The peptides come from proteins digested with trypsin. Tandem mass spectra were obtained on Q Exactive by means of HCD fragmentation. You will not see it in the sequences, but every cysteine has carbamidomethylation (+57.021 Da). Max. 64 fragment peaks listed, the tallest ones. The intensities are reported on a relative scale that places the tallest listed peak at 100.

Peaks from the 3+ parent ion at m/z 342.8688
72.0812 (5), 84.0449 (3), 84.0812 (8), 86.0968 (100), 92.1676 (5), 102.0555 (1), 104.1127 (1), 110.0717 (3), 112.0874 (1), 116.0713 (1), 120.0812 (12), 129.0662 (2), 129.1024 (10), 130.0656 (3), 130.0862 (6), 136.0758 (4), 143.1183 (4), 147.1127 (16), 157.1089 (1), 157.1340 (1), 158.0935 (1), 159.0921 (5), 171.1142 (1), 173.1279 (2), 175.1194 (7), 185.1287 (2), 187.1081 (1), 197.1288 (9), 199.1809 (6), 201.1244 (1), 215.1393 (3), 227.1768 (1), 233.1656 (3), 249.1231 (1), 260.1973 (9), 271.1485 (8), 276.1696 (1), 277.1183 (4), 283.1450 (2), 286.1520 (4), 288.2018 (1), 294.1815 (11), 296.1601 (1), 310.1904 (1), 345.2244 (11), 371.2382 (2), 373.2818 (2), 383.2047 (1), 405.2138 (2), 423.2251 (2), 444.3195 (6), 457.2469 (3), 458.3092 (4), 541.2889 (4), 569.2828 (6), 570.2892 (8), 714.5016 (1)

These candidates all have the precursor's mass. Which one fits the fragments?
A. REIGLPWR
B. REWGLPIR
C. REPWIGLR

C: REPWIGLR. Tally of matched b and y ions: 2 for A, 3 for B and 7 for C.

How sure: 99%
Identified fragments:
175.1194	y1
288.2018	y2
345.2244	y3
458.3092	y4
286.1520	b2
383.2047	b3
569.2828	b4
157.1089	y1-H2O
158.0935	y1-NH3
541.2889	a4
143.1183	int IG-CO
171.1142	int IG
84.0449	imm E-H2O
86.0968	imm L/I
102.0555	imm E
112.0874	imm R-NH3
159.0921	imm W